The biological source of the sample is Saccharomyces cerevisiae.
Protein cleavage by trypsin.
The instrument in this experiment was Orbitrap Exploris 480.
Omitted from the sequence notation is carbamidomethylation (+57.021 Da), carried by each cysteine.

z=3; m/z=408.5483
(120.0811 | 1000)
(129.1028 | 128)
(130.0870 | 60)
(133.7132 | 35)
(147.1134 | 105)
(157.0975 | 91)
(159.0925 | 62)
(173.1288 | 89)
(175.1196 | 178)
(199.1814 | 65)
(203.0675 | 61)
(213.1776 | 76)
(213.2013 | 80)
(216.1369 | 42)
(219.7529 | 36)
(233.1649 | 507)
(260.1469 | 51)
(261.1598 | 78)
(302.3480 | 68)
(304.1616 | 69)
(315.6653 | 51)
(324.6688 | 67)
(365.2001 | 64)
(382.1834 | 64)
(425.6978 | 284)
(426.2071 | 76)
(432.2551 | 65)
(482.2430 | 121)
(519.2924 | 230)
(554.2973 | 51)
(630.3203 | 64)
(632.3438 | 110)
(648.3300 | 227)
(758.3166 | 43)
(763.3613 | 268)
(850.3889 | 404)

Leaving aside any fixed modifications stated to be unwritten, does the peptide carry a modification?
No, none.

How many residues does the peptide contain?
10 residues in total.

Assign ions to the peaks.
175.1196 -> y(1)+ +R | 304.1616 -> y(2)+ +E | 432.2551 -> y(3)+ +K | 519.2924 -> y(4)+ +S | 260.1469 -> y(4)++ | 648.3300 -> y(5)+ +E | 324.6688 -> y(5)++ | 763.3613 -> y(6)+ +D | 382.1834 -> y(6)++ | 850.3889 -> y(7)+ +S | 425.6978 -> y(7)++ | 482.2430 -> y(8)++ +L | 261.1598 -> b(2)+ +FI | 630.3203 -> y(5)-H2O+ | 315.6653 -> y(5)-H2O++ | 233.1649 -> a(2)+ | 203.0675 -> int(SD) | 120.0811 -> imm(F)

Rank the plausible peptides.
1) FILSDESKER (0.99)

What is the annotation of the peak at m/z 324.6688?
You are looking at y(5)++ at m/z 324.6688, which corresponds to the last 5 residues (ESKER), charge 2+.